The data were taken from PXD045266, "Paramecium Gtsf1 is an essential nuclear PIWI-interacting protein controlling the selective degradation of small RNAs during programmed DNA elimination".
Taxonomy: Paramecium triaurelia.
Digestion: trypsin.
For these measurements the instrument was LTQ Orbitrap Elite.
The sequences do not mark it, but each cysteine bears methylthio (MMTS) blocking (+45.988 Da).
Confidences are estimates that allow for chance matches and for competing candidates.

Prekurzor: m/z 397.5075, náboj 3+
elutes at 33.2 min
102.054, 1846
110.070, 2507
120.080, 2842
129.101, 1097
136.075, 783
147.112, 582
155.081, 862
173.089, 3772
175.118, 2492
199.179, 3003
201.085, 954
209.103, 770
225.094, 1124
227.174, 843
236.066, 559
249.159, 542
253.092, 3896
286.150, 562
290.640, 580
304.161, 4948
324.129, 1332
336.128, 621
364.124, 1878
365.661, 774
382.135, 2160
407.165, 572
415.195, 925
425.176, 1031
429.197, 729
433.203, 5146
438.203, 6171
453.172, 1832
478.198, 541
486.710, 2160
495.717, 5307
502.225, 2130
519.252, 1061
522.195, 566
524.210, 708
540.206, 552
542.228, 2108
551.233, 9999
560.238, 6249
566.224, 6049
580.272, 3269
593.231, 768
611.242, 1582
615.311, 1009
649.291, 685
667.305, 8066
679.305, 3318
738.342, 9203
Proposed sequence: AEDHASFEER (0.99)
Mods: none
Chemical formula: C49H71N15O20
Precursor mass error: +0.6 ppm
Bonds covered: 9 of 9
Order taken from the database: none
What each peak is: {"immonium E": 102.054, "immonium H": 110.070, "immonium F": 120.080, "a2+": 173.089, "y1+": 175.118, "b2+": 201.085, "HA internal": 209.103, "DH internal": 253.092, "y2-H2O+": 286.150, "y4++": 290.640, "y2+": 304.161, "DHA internal": 324.129, "EDH-H2O internal": 364.124, "EDH internal": 382.135, "y3-H2O+": 415.195, "a4+": 425.176, "y7-H2O++": 429.197, "y3+": 433.203, "y7++": 438.203, "b4+": 453.172, "y8-H2O++": 486.710, "y8++": 495.717, "b5+": 524.210, "y9-H2O++": 551.233, "y9++": 560.238, "y4+": 580.272, "b6-H2O+": 593.231, "b6+": 611.242, "y5-H2O+": 649.291, "y5+": 667.305, "y6+": 738.342}